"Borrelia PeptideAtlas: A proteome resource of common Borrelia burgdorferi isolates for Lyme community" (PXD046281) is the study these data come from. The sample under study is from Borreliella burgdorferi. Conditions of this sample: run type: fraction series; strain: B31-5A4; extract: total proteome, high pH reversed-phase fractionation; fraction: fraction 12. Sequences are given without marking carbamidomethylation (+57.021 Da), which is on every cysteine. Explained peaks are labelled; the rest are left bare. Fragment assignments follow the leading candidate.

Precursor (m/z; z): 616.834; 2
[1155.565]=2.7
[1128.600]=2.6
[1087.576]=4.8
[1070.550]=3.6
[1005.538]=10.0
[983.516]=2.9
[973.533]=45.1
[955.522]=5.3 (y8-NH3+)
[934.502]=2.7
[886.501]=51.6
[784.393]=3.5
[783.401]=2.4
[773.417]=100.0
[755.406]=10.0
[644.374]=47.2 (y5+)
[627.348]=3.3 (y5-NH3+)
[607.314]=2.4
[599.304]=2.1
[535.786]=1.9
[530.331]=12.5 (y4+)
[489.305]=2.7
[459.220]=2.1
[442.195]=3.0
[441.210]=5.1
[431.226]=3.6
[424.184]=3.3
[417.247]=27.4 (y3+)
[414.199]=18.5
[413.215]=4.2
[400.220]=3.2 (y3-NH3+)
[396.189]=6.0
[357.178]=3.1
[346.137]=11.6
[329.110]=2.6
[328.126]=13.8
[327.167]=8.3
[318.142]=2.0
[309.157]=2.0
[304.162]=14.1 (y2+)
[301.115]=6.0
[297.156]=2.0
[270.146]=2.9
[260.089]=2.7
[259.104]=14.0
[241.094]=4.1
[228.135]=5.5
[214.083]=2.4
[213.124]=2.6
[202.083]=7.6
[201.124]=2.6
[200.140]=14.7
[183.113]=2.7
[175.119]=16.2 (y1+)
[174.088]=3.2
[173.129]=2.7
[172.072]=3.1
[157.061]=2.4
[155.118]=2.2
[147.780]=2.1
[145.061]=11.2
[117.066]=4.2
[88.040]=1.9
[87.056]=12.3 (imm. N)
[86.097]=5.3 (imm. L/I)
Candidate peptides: {"[Acetyl]-FAAEKNLLER": "70%", "[Acetyl]-FAAKENLLER": "25%"}
The peaks leave doubt about the order of one residue pair.
Precursor neutral mass: 1231.653 Da